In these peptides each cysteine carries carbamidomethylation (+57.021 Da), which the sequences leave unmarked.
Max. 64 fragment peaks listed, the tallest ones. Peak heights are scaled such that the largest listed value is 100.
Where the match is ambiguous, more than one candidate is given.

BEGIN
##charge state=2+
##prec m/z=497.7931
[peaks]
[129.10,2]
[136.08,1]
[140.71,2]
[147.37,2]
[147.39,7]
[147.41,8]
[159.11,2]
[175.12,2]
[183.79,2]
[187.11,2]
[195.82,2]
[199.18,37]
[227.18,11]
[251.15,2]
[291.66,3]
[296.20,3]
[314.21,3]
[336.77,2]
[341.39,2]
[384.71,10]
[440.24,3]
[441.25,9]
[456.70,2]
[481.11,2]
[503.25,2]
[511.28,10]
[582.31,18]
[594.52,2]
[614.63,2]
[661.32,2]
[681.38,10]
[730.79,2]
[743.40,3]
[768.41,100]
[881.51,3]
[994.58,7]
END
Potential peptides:
1. IISVAAHQR (0.99)
Modifications: none; Chemical formula: C43H75N15O12; Calculated monoisotopic mass: 993.5720 Da; Explained intensity: 82%; Bonds covered: 7 of 8; Observed mass: 993.572 Da; Order not fixed by the main ion series: H7-Q8
Interpreted peaks:
159.11 internal SV-CO
175.12 y1
187.11 internal SV
199.18 a2
227.18 b2
291.66 y5^2
296.20 b3-H2O
314.21 b3
384.71 y7^2
440.24 y3
441.25 y8^2
511.28 y4
582.31 y5
681.38 y6
768.41 y7
881.51 y8
994.58 prec

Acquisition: Species in the dataset: Spodoptera frugiperda and Trichoplusia ni. Experimental condition: strain: High Five; material: cells; extract: tryptic peptides, high pH reversed-phase prefractionated; method: MaxQuant Andromeda peak list, HCD FTMS. Cleaved with trypsin. Multiply charged fragments may be listed at their singly charged m/z, since the data were charge-deconvoluted.